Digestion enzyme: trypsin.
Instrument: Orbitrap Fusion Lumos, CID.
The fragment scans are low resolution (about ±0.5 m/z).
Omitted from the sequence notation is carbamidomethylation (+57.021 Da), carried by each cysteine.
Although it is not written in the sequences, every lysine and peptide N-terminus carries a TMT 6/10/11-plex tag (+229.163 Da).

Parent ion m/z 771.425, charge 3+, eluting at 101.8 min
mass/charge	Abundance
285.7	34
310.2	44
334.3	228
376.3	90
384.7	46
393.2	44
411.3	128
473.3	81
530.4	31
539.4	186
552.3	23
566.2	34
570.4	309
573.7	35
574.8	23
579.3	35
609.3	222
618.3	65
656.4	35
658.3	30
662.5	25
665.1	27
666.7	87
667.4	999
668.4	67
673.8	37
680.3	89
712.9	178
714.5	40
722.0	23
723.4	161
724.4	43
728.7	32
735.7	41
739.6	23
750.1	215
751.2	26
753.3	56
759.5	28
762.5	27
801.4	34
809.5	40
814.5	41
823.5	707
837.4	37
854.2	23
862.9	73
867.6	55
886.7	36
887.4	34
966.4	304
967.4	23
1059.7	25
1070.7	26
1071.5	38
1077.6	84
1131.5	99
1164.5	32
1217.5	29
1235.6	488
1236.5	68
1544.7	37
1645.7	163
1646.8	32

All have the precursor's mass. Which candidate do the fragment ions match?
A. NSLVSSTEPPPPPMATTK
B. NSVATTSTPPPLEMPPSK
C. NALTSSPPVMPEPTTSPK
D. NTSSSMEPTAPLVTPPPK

Best fit: D

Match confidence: high, 99%
Peak assignments: 285.7 is y3^2+ | 334.3 is y4^2+ | 376.3 is y1 | 384.7 is y5^2+ | 473.3 is y2 | 539.4 is y8^2+ | 552.3 is y3-H2O | 570.4 is y3 | 573.7 is b9-H2O^2+ | 609.3 is b10-H2O^2+ | 618.3 is b10^2+ | 666.7 is b11^2+ | 667.4 is y4 | 668.4 is y4 13C | 673.8 is y11^2+ | 714.5 is b12-H2O^2+ | 723.4 is b12^2+ | 814.5 is b14-H2O^2+ | 823.5 is b14^2+ | 837.4 is b6 | 862.9 is b15-H2O^2+ | 867.6 is y6 | 966.4 is b7 | 967.4 is b7 13C | 1059.7 is y8-H2O | 1077.6 is y8 | 1164.5 is b9 | 1235.6 is b10 | 1236.5 is b10 13C | 1544.7 is b13 | 1645.7 is b14 | 1646.8 is b14 13C